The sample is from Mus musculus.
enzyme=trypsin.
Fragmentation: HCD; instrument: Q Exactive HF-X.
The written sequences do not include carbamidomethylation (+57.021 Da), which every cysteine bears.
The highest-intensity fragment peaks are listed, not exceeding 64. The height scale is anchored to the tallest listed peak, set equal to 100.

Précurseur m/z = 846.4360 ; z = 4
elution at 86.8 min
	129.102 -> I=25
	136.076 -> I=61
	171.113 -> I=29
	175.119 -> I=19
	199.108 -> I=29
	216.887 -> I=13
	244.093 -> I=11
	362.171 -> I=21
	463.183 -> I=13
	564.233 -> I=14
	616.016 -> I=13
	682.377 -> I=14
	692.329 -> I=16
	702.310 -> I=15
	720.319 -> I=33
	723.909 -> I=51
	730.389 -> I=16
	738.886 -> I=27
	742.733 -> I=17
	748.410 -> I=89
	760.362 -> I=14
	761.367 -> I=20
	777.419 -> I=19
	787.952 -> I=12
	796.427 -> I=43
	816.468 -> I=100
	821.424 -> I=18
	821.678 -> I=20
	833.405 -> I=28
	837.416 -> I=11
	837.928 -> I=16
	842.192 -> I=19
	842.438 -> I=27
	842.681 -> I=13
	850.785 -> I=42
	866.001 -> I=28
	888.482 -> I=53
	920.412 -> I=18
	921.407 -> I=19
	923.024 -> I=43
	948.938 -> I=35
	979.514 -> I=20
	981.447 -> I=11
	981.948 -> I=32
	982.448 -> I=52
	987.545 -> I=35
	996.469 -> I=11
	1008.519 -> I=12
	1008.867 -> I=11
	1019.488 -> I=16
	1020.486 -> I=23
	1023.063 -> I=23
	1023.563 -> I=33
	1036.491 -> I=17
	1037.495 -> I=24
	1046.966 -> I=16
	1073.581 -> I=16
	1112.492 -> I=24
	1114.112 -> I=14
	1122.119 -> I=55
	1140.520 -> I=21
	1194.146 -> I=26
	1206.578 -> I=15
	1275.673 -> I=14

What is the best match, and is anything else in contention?
TPYSDGVLYGSPTAENVGKPTIIEITAYNRR
Reliability: 99%

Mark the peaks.
136.076 imm(Y) | 171.113 a2 | 175.119 y1 | 199.108 b2 | 244.093 int(EN) | 362.171 b3 | 463.183 int(PYSD) | 564.233 b5 | 682.377 y18^3 | 692.329 a7 | 702.310 b7-H2O | 720.319 b7 | 723.909 y12^2 | 748.410 y20^3 | 777.419 y21^3 | 787.952 y13^2 | 796.427 y22^3 | 816.468 y14^2 | 833.405 b8 | 842.192 precursor-NH3^4 | 842.438 precursor-NH3^4 13C | 850.785 y23^3 | 866.001 y15^2 | 888.482 y24^3 | 923.024 y16^2 | 987.545 y17^2 | 996.469 b9 | 1023.063 y18^2 | 1023.563 y18^2 13C | 1073.581 y19^2 | 1122.119 y20^2 | 1140.520 b11 | 1194.146 y22^2 | 1275.673 y23^2

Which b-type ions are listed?
b2, b3, b5, b7, b8, b9 and b11.

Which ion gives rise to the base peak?
The peak at m/z 816.468 is y14^2: the last 14 residues (GKPTIIEITAYNRR), charge 2+.

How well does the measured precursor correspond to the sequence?
theoretical_mz=846.4374; error=-1.7 ppm.

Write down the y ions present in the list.
y1, y12, y13, y14, y15, y16, y17, y18, y19, y20, y21, y22, y23 and y24.